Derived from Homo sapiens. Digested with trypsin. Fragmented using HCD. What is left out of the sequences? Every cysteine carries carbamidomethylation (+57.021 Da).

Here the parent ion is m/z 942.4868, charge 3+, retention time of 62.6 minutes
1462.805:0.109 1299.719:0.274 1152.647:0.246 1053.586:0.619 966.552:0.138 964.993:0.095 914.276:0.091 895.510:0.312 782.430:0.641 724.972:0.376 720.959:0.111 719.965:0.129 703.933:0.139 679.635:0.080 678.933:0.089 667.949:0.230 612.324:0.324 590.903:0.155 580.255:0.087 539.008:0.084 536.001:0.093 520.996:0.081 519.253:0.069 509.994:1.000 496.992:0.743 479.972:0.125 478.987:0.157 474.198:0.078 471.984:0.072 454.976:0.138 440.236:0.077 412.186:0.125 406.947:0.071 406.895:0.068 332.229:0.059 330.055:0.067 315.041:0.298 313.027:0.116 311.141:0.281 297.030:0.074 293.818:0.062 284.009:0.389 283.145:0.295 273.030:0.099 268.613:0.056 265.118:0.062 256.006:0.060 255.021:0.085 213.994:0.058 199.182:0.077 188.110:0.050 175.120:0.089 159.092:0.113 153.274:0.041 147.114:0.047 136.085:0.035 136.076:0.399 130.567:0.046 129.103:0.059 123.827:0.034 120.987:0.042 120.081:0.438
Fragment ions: 175.12 -> y_1 | 440.24 -> y_4 | 612.32 -> y_6 | 782.43 -> y_8 | 895.51 -> y_9 | 966.55 -> y_10 | 1053.59 -> y_11 | 1152.65 -> y_12 | 1299.72 -> y_13 | 1462.81 -> y_14 | 964.99 -> y_18^2+ | 311.14 -> b_2 | 412.19 -> b_3 | 580.26 -> b_4-18 | 283.15 -> a_2 | 265.12 -> int. YT | 120.08 -> imm. F | 136.08 -> imm. Y | 159.09 -> imm. W
Proposed peptides: {"FYTWLWGVFYYFVSALGITAGAHR": "99%"}
Elemental formula: C142H189N31O31; Precursor mass error: +7.8 ppm; Explained intensity: 44%; From protein: Stearoyl-CoA desaturase (SCD, O00767); Position in protein: 98-121